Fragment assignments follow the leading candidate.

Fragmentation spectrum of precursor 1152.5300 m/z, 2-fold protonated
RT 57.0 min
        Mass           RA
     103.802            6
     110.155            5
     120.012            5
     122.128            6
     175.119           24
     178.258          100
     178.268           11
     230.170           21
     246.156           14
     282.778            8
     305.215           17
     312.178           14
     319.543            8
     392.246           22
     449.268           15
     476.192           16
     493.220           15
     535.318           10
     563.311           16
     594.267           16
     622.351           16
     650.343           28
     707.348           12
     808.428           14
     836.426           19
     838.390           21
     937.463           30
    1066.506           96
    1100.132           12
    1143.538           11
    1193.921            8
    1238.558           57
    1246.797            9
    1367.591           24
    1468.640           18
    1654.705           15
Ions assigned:
y1 +R: 175.119
y2 +A: 246.156
y4 +C(+57.02)S: 493.220
y5 +T: 594.267
y6 +L: 707.348
y7 +M: 838.390
y13: 1468.640
y14 +W: 1654.705
b1 +(+304.21)-S: 392.246
b2 +G: 449.268
b3 +N: 563.311
b4 +S: 650.343
b5 +W: 836.426
b6 +T: 937.463
b7 +E: 1066.506
b9 +GD: 1238.558
b10 +E: 1367.591
y4-NH3: 476.192
a3: 535.318
a4: 622.351
a5: 808.428
parent-H2O^2: 1143.538
cleaved tag: 305.215
Best candidate: (+304.21)-SGNSWTEGDEVMLTC(+57.02)SAR
Confidence: 0.99
Alternative assignments: nothing close
Modifications: a TMTpro tag on the N-terminus and carbamidomethylation on C15
Precursor mass error: -1.2 ppm
Share of listed intensity explained: 71%
Bonds covered: 15 of 17
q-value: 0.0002
Taxon: Mus musculus
Precursor neutral mass: 2303.045 Da
Stretches of unproven order: G8-D9, C15-S16

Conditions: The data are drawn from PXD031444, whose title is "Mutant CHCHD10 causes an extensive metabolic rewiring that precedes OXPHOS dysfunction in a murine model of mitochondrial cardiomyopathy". The sample was sourced from Mus musculus. Experimental condition: material: heart. The sample was digested using trypsin. Run on Orbitrap Fusion Lumos, fragmented with HCD.